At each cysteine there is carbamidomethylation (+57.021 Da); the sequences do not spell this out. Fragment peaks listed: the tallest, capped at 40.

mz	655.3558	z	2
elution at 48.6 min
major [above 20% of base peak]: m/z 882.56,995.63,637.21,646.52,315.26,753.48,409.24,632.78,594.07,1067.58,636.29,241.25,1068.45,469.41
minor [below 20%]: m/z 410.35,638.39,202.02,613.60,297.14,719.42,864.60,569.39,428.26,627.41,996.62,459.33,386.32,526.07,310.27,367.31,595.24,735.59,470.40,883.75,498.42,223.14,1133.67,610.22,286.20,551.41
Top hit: NSLIESDLKYK
Estimated confidence: 99%
Theoretical neutral mass: 1308.6925 Da
Mass error: +3.4 ppm
Matched intensity: 47%
Bond coverage: 6 of 10
Protein: Nebulin (Neb, A0A571BF58)
Residues: 6367-6377
Species: Mus musculus
Precursor neutral mass: 1308.697 Da
Order not shown by the fragments: N1-S2, S6-D7, L8-K9, Y10-K11
Fragment ions:
m/z 310.27: y2
m/z 551.41: y4
m/z 753.48: y6
m/z 882.56: y7
m/z 995.63: y8
m/z 498.42: y8 2+
m/z 202.02: b2
m/z 315.26: b3
m/z 428.26: b4
m/z 864.60: y7-H2O
m/z 297.14: b3-H2O
m/z 627.41: b6-NH3
m/z 646.52: prec-H2O 2+
m/z 883.75: y7 iso1
m/z 996.62: y8 iso1

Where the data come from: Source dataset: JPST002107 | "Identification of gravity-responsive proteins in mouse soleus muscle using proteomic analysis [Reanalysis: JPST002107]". Sample from Mus musculus. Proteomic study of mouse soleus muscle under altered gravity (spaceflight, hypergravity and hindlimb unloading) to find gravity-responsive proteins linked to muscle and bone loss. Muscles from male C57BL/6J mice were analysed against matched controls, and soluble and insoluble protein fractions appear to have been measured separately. Digestion enzyme: trypsin. Spectra from LTQ Orbitrap Elite, fragmentation method CID. MS2 resolution: low (0.5 m/z tolerance).